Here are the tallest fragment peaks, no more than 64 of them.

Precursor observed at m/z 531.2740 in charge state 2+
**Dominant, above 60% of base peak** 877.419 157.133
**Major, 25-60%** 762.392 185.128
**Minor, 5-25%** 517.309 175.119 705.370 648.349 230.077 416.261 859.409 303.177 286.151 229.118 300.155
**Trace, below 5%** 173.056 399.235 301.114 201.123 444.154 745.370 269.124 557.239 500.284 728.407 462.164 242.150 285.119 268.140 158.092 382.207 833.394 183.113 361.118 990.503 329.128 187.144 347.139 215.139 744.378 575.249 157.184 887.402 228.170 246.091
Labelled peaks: 877.419 -> y8, 157.133 -> a2, 762.392 -> y7, 185.128 -> b2, 517.309 -> y4, 175.119 -> y1, 705.370 -> y6, 648.349 -> y5, 230.077 -> int(DGG), 416.261 -> y3, 859.409 -> y8-H2O, 303.177 -> y2, 286.151 -> y2-NH3, 229.118 -> int(LD), 300.155 -> b3, 173.056 -> int(DG), 399.235 -> y3-NH3, 201.123 -> int(LD-CO), 745.370 -> y7-NH3, 500.284 -> y4-NH3, 242.150 -> int(LQ), 158.092 -> y1-NH3, 361.118 -> int(DGGM), 990.503 -> y9, 187.144 -> int(TL-CO), 347.139 -> int(GGMT), 215.139 -> int(TL), 744.378 -> y7-H2O, 246.091 -> int(GGM)
Best hit: ALDGGMTLQR, 99%
Modifications: none
Chemical formula: C43H76N14O15S
Precursor mass error: -0.1 ppm
Matched intensity: 94%
From protein: Tryptophan synthase alpha chain (trpA, Q5LV87)
Observed mass: 1060.533 Da
Order not shown by the fragments: none

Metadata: Organisms in this study: Alteromonas macleodii and Ruegeria pomeroyi DSS-3. Conditions of this sample: strain: DSS-3; material: cells; medium: glucose + acetate. Digestion was done with trypsin. Data were collected on Orbitrap Fusion.